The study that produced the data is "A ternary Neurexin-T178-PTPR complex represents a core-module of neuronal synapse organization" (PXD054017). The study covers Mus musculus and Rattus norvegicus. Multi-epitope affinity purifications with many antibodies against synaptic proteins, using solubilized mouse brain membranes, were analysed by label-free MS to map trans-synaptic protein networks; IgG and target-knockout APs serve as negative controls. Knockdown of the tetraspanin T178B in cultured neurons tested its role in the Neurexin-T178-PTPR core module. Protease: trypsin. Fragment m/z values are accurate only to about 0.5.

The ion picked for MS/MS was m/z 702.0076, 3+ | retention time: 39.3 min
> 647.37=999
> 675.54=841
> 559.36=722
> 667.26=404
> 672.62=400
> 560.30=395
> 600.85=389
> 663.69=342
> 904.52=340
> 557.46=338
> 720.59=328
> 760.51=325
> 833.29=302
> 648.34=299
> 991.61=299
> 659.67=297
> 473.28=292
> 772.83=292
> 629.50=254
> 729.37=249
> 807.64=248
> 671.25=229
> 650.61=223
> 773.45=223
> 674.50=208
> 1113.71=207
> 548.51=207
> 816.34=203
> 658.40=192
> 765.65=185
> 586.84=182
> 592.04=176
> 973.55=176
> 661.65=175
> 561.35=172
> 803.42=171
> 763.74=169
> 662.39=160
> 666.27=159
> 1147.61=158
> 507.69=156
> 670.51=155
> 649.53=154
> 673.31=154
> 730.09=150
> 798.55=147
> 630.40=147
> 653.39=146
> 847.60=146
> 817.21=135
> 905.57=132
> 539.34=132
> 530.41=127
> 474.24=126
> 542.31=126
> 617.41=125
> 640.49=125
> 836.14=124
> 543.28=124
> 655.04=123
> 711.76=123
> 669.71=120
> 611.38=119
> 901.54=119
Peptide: (+57.02)-FAEHSSSPNVSGSLSSGLQR, 30%; FAEH(+57.02)SSSPNVSGSLSSGLQR, 30%; FAE(+57.02)HSSSPNVSGSLSSGLQR, 15%
The doubt is over which residue is modified.
Measured neutral mass: 2103.001 Da
Peak labels under the best match: 473.28: y4; 560.30: y5; 647.37: y6; 760.51: y7; 847.60: y8; 904.52: y9; 991.61: y10; 542.31: b4; 803.42: b7; 557.46: b10++; 600.85: b11++; 629.50: b12++; 672.62: b13++; 772.83: b15++; 816.34: b16++; 901.54: b18++; 720.59: b14-H2O++; 729.37: b14++ or y15-H2O++; 474.24: y4 M+1; 561.35: y5 M+1; 648.34: y6 M+1; 905.57: y9 M+1